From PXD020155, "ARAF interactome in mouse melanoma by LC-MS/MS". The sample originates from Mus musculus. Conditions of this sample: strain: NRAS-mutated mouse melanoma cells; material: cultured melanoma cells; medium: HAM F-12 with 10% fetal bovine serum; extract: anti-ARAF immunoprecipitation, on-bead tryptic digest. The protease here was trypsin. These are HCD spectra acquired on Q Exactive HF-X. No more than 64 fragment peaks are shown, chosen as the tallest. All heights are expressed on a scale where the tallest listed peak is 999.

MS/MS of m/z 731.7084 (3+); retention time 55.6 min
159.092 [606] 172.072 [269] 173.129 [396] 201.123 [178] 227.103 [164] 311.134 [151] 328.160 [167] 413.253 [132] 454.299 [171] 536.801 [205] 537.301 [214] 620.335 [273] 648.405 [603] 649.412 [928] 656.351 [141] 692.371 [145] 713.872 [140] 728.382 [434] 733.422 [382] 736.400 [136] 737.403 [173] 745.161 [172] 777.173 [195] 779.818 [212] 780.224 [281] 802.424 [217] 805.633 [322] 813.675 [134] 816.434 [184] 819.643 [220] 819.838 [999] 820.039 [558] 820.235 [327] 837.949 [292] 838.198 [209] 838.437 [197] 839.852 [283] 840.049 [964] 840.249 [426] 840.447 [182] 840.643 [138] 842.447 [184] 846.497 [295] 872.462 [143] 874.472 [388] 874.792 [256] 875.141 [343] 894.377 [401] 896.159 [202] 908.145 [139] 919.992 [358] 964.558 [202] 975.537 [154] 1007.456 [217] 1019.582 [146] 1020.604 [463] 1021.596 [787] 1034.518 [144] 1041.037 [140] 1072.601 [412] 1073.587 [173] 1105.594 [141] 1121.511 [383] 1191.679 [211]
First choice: KGEESESFLNPELLETSRK
Confidence: 0.90
Molecular formula: C94H153N25O35
Monoisotopic mass: 2192.0961 Da
Precursor mass error: +3.3 ppm
Matched intensity: 16%
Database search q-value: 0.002
Taxon: Mus musculus
Order not fixed by the main ion series: K1-F8, E15-K19
Peak identities: 536.801 (y9²⁺), 537.301 (y9²⁺+i), 620.335 (y5), 733.422 (y6), 846.497 (y7), 894.377 (b8), 975.537 (y8), 1007.456 (b9), 1072.601 (y9), 1121.511 (b10)
Likely interfering peptide: GNVGIGGSAVPPPPIK [z=2] - 172.072 (b2), 328.160 (b4), 454.299 (y4), 648.405 (y6), 1019.582 (y11)